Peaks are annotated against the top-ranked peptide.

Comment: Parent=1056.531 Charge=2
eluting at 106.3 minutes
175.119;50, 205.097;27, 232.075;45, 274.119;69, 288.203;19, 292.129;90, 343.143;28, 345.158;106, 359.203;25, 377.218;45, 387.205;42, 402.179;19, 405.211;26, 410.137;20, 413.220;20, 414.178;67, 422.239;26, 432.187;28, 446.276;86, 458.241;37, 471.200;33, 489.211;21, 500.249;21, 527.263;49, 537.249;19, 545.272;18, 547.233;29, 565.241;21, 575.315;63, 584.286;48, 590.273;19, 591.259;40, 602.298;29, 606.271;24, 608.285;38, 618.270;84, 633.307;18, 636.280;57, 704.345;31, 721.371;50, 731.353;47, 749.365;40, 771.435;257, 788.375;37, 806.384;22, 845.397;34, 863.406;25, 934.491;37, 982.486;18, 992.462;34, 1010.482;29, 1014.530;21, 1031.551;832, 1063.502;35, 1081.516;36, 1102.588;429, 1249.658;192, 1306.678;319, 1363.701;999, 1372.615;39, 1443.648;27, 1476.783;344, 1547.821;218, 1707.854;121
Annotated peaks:
y1 +R	175.12
y2 +L	288.20
y4 +SA	446.28
y5 +E	575.32
y7 +PV	771.44
y8 +Y	934.49
y9 +P	1031.55
y10 +A	1102.59
y11 +F	1249.66
y12 +G	1306.68
y13 +G	1363.70
y14 +L	1476.78
y15 +A	1547.82
y16 +C(+57.02)	1707.85
b2 +FG	205.10
b3 +S	292.13
b4 +L	405.21
b5 +C(+57.02)	565.24
b6 +A	636.28
b7 +L	749.37
b8 +G	806.38
b9 +G	863.41
b10 +F	1010.48
b11 +A	1081.52
y9-NH3	1014.53
b3-H2O	274.12
b4-H2O	387.21
b5-H2O	547.23
b6-H2O	618.27
b7-H2O	731.35
b8-H2O	788.38
b9-H2O	845.40
b10-H2O	992.46
b11-H2O	1063.50
a4	377.22
a5	537.25
a6	608.29
a7	721.37
a10	982.49
int(C(+57.02)A)	232.08
int(LC(+57.02)A)	345.16
int(C(+57.02)ALG)	402.18
int(SLC(+57.02)A)	432.19
int(LC(+57.02)AL)	458.24
Match: FGSLC(+57.02)ALGGFAPYPVESALR, 0.99
Modifications: carbamidomethylation on C5
Intensity explained: 90%
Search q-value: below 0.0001
Observed mass: 2111.047 Da

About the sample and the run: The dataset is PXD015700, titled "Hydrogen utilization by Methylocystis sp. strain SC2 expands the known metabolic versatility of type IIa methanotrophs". Sample: Methylocystis hydrogenophila. Cell pellets lysed by sonication in 2% sodium deoxycholate with TCEP at 95 °C, alkylated with iodoacetamide, digested with LysC and trypsin, SDC removed with TFA, C18 desalted; label-free LC-MS/MS on Q Exactive. The digesting enzyme was trypsin. Measurements were performed with Q Exactive as the instrument.